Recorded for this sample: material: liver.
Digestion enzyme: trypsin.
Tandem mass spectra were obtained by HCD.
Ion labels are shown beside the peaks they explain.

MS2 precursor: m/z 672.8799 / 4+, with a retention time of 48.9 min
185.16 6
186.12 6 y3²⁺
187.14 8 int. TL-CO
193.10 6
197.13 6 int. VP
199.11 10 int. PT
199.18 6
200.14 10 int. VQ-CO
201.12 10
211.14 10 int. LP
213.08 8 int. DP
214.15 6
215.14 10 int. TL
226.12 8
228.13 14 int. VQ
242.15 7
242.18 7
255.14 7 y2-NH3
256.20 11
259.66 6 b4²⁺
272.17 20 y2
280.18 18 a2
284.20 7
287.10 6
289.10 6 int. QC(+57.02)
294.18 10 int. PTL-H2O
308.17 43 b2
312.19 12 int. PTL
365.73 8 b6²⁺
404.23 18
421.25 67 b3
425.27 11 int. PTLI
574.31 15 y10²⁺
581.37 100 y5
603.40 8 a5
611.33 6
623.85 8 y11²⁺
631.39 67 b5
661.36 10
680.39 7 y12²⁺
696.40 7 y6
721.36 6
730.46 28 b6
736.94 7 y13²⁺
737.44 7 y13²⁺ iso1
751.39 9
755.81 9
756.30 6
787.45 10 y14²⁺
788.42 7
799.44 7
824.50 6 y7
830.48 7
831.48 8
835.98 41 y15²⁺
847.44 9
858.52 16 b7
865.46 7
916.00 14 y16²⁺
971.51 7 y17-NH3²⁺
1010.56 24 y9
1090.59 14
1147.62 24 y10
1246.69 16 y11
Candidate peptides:
#1 (+57.02)-HLLPLVQC(+57.02)PTLIVHGEKDPLVPR - 45%
#2 H(+57.02)LLPLVQC(+57.02)PTLIVHGEKDPLVPR - 25%
#3 anything else - 30%
Neutral mass: 2687.490 Da